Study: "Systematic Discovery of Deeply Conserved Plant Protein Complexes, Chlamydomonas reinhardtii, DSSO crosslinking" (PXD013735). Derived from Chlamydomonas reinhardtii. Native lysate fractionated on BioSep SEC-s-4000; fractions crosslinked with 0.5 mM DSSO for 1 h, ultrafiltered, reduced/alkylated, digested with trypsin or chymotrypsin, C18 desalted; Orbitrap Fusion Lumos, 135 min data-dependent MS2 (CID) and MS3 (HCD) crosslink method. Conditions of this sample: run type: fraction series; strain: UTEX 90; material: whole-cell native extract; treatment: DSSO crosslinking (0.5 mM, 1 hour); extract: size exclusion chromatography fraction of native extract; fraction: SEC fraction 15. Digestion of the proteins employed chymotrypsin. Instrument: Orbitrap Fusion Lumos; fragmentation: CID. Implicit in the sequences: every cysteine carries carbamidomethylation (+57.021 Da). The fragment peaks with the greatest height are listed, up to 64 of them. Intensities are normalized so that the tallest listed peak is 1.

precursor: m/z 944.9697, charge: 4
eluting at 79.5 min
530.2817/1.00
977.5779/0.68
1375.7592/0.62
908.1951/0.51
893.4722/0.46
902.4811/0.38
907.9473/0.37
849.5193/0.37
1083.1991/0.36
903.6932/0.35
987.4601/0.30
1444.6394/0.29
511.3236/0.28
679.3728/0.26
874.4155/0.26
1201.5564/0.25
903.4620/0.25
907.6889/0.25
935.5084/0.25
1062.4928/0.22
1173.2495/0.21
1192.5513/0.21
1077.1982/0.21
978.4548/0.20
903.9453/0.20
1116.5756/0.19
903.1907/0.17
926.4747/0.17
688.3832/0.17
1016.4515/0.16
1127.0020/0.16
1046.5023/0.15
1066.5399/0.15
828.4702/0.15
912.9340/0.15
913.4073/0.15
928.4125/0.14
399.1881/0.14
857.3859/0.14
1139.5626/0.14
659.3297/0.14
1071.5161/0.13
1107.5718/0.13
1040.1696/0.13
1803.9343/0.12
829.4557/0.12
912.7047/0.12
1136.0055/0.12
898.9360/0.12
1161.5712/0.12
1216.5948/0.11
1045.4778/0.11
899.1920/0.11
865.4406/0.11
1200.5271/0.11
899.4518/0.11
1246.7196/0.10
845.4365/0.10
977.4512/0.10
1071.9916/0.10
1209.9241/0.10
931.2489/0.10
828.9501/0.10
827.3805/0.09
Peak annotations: 530.28 is y_5, 659.33 is y_6 +E, 874.42 is y_8 +NT, 1046.50 is y_10 +TA, 511.32 is b_5, 849.52 is b_9, 977.58 is b_10 +Q, 1246.72 is b_13 +PAT, 1375.76 is b_14 +E, 1803.93 is b_18, 857.39 is y_8-NH3, 399.19 is PATE internal
Likeliest peptide: AVVIQPAGLQPATEPTTEPTTEPATTETANTEPATEL
Certainty: probable, 90%
Elemental formula: C162H262N40O63; Calculated mass: 3775.8527 Da; Intensity explained: 29%; Cleavages seen: 10 of 36; Species: Chlamydomonas reinhardtii; Measured neutral mass: 3775.850 Da; Stretches of unproven order: A1-Q5, P6-L9, P11-T13, P15-E18, P19-E27, T28-A29, N30-T31, P33-L37